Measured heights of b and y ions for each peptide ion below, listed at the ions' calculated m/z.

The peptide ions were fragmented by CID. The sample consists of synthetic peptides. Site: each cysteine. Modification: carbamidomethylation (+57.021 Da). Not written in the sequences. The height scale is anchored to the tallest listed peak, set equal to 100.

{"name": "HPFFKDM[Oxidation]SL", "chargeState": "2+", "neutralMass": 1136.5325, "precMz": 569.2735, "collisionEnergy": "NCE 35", "x": [1000.481,903.428,772.378,756.360,609.291,529.256,503.726,500.744,481.196,460.210,382.187,366.169,235.119], "intensity": [20,52,1,12,2,2,12,100,3,2,1,2,42], "annotation": ["y8","y7","b6","y6","y5","b4","b8²⁺","y8²⁺","y4","b7²⁺","b3","y3","b2"]}

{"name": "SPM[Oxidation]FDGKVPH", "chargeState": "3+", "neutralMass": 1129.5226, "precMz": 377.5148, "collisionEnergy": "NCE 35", "x": [594.223,522.253,488.234,480.293,479.196,473.726,400.208,352.198,269.161,253.130,185.092,156.077], "intensity": [25,10,53,8,5,29,6,6,100,3,5,20], "annotation": ["b5","y9²⁺","b9²⁺","y4","b4","y8²⁺","y7²⁺","y3","y5²⁺","y2","b2","y1"]}

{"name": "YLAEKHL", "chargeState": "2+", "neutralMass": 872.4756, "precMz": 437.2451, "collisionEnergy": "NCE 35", "x": [742.388,710.420,605.329,597.336,526.298,477.234,397.256,371.698,355.713,348.192,299.171,277.155,269.161,132.102], "intensity": [2,6,2,100,8,3,7,7,10,4,4,31,13,1], "annotation": ["b6","y6","b5","y5","y4","b4","y3","b6²⁺","y6²⁺","b3","y5²⁺","b2","y2","y1"]}

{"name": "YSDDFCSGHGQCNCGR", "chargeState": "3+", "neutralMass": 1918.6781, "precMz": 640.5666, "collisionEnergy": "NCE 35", "x": [878.815,875.288,851.325,835.299,777.785,720.272,666.245,646.737,628.225,566.722,523.206,506.214,494.695,481.157,366.130,251.103], "intensity": [49,3,5,100,23,17,3,5,4,8,4,3,2,4,1,5], "annotation": ["y15²⁺","b7","y7","y14²⁺","y13²⁺","y12²⁺","y5","y11²⁺","b5","y10²⁺","y9²⁺","y4","y8²⁺","b4","b3","b2"]}

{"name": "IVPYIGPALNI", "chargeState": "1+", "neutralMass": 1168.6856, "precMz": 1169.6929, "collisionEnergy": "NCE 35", "x": [1056.609,1038.598,957.540,924.555,811.471,697.424,643.381,586.360,584.340,527.319], "intensity": [2,12,100,21,3,15,2,2,20,11], "annotation": ["y10","b10","y9","b9","b8","y7","b6","b5","y6","y5"]}